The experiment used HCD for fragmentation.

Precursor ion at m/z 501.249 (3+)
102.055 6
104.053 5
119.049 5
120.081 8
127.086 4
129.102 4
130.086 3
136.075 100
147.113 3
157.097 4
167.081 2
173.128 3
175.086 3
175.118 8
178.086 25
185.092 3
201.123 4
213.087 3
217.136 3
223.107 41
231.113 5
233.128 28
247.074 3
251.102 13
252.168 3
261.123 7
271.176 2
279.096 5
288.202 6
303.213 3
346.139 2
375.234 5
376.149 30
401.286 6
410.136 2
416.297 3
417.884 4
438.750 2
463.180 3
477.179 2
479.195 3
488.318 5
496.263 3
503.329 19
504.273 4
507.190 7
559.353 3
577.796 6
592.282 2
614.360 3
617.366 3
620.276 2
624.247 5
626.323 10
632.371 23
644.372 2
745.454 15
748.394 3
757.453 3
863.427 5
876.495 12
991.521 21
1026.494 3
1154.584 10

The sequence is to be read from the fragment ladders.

Precursor m/z = 501.249, charge = 3+, neutral mass = 1500.725 Da.

y ions read from the C-terminal end; the starting point is water plus a proton (19.018):
y1 147.113: +128.095 = K
y2 303.213: +156.100 = R
y3 416.297: +113.084 = L/I
y4 503.329: +87.032 = S
y5 632.371: +129.042 = E
y6 745.454: +113.083 = L/I
y7 876.495: +131.041 = M
y8 991.521: +115.026 = D
y9 1154.584: +163.063 = Y
Difference between MH+ and the last y ion: 347.15 = residues left unassigned

Reading, N- to C-terminus: [347.15 Da]YDMLESLRK (unresolved stretches are given as masses). L = Leu or Ile.

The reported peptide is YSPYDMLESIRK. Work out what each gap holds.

- YSP: calculated 347.148, observed 347.15
The whole peptide comes to 1500.728 Da, against 1500.725 measured.

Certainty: 0.99
Peak labels:
* 102.055 = E immonium
* 104.053 = M immonium
* 129.102 = y1-18
* 130.086 = y1-17
* 136.075 = Y immonium
* 147.113 = y1
* 157.097 = internal-SP-28
* 167.081 = internal-SP-18
* 173.128 = internal-SI-28
* 185.092 = internal-SP
* 201.123 = internal-SI
* 223.107 = a2
* 233.128 = internal-PY-28
* 247.074 = internal-DM
* 251.102 = b2
* 252.168 = y4^2+
* 261.123 = internal-PY
* 279.096 = internal-YD
* 303.213 = y2
* 376.149 = internal-PYD
* 410.136 = internal-YDM
* 416.297 = y3
* 417.884 = y10^3+
* 438.750 = y7^2+
* 463.180 = internal-SPYD
* 496.263 = y8^2+
* 503.329 = y4
* 507.190 = internal-PYDM
* 577.796 = y9^2+
* 614.360 = y5-18
* 620.276 = internal-PYDML
* 626.323 = y10^2+
* 632.371 = y5
* 745.454 = y6
* 876.495 = y7
* 991.521 = y8
* 1154.584 = y9